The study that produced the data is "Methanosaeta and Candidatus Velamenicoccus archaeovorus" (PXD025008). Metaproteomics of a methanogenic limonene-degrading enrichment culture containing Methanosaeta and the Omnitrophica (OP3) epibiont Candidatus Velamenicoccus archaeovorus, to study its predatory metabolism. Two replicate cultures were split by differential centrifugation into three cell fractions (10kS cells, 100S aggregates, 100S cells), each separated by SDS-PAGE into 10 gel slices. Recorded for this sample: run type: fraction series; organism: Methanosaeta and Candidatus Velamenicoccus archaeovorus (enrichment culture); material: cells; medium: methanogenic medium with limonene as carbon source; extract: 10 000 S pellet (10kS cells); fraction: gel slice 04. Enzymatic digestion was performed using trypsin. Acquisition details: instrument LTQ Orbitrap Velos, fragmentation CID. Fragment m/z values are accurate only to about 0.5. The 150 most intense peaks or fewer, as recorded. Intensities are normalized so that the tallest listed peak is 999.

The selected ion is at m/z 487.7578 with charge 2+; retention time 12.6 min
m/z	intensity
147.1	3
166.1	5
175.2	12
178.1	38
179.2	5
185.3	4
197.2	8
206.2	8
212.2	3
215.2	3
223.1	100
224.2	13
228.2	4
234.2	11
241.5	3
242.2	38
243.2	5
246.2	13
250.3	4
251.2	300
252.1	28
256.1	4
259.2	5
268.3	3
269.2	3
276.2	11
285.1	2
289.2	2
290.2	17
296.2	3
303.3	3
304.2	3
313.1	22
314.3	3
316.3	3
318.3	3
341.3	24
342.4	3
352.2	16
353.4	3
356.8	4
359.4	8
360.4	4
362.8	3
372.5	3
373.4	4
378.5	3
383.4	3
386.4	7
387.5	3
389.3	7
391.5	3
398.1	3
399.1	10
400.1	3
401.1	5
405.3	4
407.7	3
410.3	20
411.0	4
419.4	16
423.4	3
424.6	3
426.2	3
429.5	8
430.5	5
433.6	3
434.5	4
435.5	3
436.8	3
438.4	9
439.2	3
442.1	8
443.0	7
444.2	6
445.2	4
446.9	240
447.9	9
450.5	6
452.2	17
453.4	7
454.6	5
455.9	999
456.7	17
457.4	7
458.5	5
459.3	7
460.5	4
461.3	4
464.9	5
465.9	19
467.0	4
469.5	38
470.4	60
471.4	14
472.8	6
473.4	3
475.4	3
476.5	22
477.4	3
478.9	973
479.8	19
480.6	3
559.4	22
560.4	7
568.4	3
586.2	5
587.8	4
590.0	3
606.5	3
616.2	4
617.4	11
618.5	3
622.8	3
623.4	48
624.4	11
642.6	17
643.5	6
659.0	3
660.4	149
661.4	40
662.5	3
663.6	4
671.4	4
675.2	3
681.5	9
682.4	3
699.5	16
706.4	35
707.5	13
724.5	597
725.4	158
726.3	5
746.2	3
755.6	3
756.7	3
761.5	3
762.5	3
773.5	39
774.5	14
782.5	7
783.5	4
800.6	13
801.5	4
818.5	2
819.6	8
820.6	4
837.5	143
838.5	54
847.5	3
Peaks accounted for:
ion	m/z
a2	223.1
b2	251.2
y7-H2O++	410.3
y4	476.5
y4 iso1	477.4
precursor-H2O++	478.9
y5	623.4
y5 iso1	624.4
y6-H2O	706.4
y6-H2O iso1	707.5
y6	724.5
y6 iso1	725.4
y7	837.5
y7 iso1	838.5
Ranked matches:
  HLTM(+15.99)SITR (99%)
Molecular formula: C40H71N13O13S
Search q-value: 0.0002
Measured neutral mass: 973.501 Da